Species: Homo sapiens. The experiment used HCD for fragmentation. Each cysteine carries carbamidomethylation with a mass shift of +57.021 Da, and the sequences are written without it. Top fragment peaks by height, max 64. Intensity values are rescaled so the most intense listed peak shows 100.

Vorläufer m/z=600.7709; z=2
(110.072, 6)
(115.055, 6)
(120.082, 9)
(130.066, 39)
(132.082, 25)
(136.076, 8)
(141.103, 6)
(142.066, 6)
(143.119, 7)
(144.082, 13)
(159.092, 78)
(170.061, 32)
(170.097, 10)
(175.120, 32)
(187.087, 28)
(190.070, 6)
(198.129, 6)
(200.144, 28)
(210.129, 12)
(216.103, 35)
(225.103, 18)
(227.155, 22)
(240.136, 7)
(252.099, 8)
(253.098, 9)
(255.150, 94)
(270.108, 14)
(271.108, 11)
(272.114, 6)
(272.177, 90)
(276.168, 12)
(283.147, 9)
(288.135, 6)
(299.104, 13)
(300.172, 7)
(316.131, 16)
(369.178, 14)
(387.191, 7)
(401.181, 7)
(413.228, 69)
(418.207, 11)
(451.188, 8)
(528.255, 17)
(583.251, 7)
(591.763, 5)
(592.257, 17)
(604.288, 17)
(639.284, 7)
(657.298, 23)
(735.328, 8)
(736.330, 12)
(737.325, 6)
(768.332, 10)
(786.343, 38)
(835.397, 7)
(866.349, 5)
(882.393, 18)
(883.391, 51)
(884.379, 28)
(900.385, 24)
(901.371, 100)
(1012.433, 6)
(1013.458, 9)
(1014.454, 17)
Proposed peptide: WIN(deam)EEDHTR
Confidence: high, 99%
Lower-ranked matches: none close
PTMs: deamidation on N3; Intensity explained: 42%; Cleavages seen: 8 of 8; Residues whose order the peaks leave open: none
Labelled peaks: y7 at 901.37, a2 at 272.18, Imm-W at 159.09, y3 at 413.23, y6 at 786.34, y1 at 175.12, y5 at 657.30, y8 at 1014.45, prec-NH3++ at 592.26, y4 at 528.26, y2 at 276.17, y6-H2O at 768.33, y7++ at 451.19, b2 at 300.17, y5-H2O at 639.28, Imm-H at 110.07, prec-H2O++ at 591.76
Probable second peptide in the scan: WEFMWNER [z=2] - b2 at 316.13, y3 at 418.21, y4 at 604.29, y5 at 735.33, y6 at 882.39